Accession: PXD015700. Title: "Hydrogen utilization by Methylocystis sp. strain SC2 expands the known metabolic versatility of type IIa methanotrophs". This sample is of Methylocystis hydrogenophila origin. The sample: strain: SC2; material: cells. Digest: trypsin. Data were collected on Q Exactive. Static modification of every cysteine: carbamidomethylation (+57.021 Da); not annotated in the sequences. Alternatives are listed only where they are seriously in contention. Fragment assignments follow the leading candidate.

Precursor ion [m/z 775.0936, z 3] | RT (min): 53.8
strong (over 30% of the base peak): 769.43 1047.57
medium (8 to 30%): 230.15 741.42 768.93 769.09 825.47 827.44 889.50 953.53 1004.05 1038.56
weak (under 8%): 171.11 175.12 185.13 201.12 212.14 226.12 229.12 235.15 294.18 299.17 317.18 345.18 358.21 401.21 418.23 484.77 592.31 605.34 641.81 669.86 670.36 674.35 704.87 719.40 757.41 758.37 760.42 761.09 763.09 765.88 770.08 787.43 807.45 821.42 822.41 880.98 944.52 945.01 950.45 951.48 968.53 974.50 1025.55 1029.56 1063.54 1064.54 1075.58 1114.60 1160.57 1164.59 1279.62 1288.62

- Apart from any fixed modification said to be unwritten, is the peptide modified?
  No, there is none to report.

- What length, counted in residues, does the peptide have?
  Number of residues: 21.

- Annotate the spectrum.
  171.11 = IG internal, 175.12 = y1, 201.12 = VE-CO internal, 212.14 = b2-H2O, 229.12 = VE internal, 230.15 = b2, 299.17 = b3-H2O, 317.18 = b3, 401.21 = y3, 418.23 = b4, 484.77 = y9^2, 605.34 = y11^2, 669.86 = y12^2, 674.35 = b6, 719.40 = y13^2, 741.42 = y20^3, 760.42 = y14-NH3^2, 768.93 = y14^2, 769.09 = p-H2O^3, 769.43 = p-NH3^3, 787.43 = b7, 807.45 = y7-NH3, 825.47 = y15^2, 880.98 = y16-NH3^2, 889.50 = y16^2, 944.52 = y17-H2O^2, 945.01 = y17-NH3^2, 953.53 = y17^2, 968.53 = y9, 1004.05 = y18^2, 1038.56 = y19-H2O^2, 1047.57 = y19^2

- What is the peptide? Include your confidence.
  TKSTQQIVVEQIGSPIGRPER
Confidence in the match: 0.99